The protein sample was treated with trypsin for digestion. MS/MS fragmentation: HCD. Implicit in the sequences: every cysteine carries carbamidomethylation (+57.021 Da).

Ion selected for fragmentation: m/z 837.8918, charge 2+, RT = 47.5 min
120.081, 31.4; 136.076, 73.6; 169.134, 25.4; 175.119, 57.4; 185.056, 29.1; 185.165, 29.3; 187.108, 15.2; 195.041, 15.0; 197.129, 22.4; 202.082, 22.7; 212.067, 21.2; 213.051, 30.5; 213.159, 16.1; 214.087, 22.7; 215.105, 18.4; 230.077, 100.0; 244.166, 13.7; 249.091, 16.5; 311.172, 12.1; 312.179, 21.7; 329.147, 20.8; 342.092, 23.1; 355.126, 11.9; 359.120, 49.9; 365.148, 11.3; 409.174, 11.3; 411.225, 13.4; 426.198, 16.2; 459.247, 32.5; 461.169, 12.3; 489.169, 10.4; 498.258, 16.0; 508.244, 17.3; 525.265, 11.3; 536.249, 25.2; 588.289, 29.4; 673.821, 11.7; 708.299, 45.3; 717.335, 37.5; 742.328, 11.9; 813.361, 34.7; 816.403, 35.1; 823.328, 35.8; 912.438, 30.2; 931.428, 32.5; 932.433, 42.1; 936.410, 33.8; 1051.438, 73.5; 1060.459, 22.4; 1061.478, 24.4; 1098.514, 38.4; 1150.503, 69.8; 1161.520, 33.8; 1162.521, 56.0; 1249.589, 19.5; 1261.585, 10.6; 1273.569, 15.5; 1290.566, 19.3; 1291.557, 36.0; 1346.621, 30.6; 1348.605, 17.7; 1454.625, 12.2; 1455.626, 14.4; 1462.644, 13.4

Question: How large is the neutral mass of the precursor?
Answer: Neutral mass: 1673.769 Da; formula: (m/z − 1.00728) × 2.

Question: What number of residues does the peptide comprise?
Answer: It has 15 residues.

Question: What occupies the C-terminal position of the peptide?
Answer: R, arginine.

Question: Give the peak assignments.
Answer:
175.119,y1 +R
536.249,y4 +EMT
708.299,y6 +GD
823.328,y7 +D
936.410,y8 +L
1051.438,y9 +D
1150.503,y10 +V
1249.589,y11 +V
1346.621,y12 +P
673.821,y12++
215.105,b2 +VD
329.147,b3 +N
426.198,b4 +P
525.265,b5 +V
409.174,b4-NH3
508.244,b5-NH3
187.108,a2
311.172,int NPV
411.225,int PVVD

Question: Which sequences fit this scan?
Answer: VDNPVVDLDGDEMTR (confident, 99%)
Looks chimeric with: DNEFM[+15.9949]TADNYETEDVEEFHR (3+, m/z 836.34): b2 230.077, y2 312.179, b3 359.120, y3 459.247, y4 588.289, y5 717.335, y6 816.403, y7 931.428, y9 1161.520, y10 1290.566